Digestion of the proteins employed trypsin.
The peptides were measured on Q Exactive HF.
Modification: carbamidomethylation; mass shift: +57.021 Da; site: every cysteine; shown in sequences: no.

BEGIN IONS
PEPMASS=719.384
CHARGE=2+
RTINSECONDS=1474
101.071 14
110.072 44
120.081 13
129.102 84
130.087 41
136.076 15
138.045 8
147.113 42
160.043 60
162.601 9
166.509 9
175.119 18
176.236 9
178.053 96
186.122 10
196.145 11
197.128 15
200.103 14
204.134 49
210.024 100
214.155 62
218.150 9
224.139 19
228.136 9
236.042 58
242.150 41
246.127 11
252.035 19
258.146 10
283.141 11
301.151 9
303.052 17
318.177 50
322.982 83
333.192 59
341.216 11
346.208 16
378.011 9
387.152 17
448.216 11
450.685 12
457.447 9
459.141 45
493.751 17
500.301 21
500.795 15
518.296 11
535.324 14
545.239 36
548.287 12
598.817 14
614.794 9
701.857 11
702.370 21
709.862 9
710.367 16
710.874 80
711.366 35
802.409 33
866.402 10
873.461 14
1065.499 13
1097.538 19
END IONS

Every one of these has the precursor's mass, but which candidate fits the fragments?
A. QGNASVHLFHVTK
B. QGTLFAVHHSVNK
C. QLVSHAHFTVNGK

It is C, QLVSHAHFTVNGK. How many b and y ions match? 1 for A, 1 for B and 10 for C.

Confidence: 99%
Annotation: 101.07 a1; 110.07 H immonium; 120.08 F immonium; 129.10 y1-H2O; 130.09 y1-NH3; 147.11 y1; 186.12 y2-H2O; 204.13 y2; 214.16 a2; 224.14 b2-H2O; 242.15 b2; 301.15 y3-NH3; 318.18 y3; 341.22 b3; 518.30 y5; 548.29 b5-NH3; 598.82 y11^2; 710.37 precursor-H2O^2; 710.87 precursor-NH3^2; 802.41 y7; 873.46 y8; 1097.54 y10